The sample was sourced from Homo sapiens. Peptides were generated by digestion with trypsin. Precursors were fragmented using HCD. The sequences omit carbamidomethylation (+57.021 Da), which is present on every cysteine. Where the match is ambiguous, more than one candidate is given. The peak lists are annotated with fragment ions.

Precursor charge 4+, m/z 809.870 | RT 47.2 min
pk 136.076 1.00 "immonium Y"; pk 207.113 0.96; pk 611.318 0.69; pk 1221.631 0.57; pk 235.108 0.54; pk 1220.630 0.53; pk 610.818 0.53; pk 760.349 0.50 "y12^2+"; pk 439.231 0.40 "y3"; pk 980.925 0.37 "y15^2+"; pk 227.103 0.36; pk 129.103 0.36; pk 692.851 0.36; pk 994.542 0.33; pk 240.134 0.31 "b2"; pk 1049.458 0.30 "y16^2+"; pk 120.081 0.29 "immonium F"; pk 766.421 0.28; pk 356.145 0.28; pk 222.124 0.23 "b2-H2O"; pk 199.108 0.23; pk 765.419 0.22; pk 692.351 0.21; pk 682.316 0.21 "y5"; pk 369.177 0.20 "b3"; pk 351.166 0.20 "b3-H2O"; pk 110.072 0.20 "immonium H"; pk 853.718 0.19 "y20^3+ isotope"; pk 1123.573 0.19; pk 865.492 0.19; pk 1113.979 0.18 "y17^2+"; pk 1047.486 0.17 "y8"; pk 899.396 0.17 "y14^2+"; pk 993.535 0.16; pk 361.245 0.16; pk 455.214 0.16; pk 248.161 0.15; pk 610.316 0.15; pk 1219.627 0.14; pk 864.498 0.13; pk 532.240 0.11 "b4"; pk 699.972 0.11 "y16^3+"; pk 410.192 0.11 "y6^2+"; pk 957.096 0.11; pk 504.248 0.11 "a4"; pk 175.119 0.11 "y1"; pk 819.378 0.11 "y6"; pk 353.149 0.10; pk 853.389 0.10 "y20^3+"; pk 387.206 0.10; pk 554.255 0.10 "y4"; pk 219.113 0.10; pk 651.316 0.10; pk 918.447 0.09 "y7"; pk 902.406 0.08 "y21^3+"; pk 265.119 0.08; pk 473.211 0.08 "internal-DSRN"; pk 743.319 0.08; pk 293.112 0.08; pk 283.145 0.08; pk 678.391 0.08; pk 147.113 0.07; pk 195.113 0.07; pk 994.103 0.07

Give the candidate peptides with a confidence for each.
[-17.0265]-QKEYFAFIEHYYDSRNDEVHQDTYR
Estimated confidence: 90%
Competing matches: none